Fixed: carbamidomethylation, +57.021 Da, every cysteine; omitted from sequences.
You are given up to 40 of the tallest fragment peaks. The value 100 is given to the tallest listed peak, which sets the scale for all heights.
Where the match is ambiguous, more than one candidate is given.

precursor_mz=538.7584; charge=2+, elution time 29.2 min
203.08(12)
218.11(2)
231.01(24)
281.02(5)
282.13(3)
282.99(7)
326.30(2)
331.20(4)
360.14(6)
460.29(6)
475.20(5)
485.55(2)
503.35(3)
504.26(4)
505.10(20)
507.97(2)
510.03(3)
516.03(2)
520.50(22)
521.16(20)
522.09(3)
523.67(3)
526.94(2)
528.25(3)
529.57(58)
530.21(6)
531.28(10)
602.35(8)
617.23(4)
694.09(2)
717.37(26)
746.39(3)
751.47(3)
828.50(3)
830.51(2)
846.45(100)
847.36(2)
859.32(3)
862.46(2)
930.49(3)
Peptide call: TEEDAAELAK
Chance of being right: 99%
Modifications: none | Elemental formula: C44H73N11O20 | Monoisotopic mass: 1075.5033 Da | Intensity explained: 70% | Bond coverage: 8 of 9 | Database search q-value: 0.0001 | From protein: Pyrimidine-nucleoside phosphorylase (pdp, P39142) | Residues: 210-219 | Protein's organism: Bacillus subtilis | Order not fixed by the main ion series: T1-E2
Peak labels: 203.08 a2, 218.11 y2, 231.01 b2, 331.20 y3, 360.14 b3, 460.29 y4, 475.20 b4, 528.25 b5-H2O, 529.57 prec-H2O++, 531.28 y5, 602.35 y6, 617.23 b6, 717.37 y7, 746.39 b7, 828.50 y8-H2O, 846.45 y8, 847.36 y8 M+1, 859.32 b8, 930.49 b9

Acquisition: The sample analysed here came from Bacillus subtilis subsp. subtilis str. 168. Experimental condition: strain: 168 trp+; material: cells; extract: trypsin digest; method: LTQ Orbitrap Elite, CID. Digestion was done with trypsin. Fragmentation by CID. MS2 resolution: low (0.5 m/z tolerance).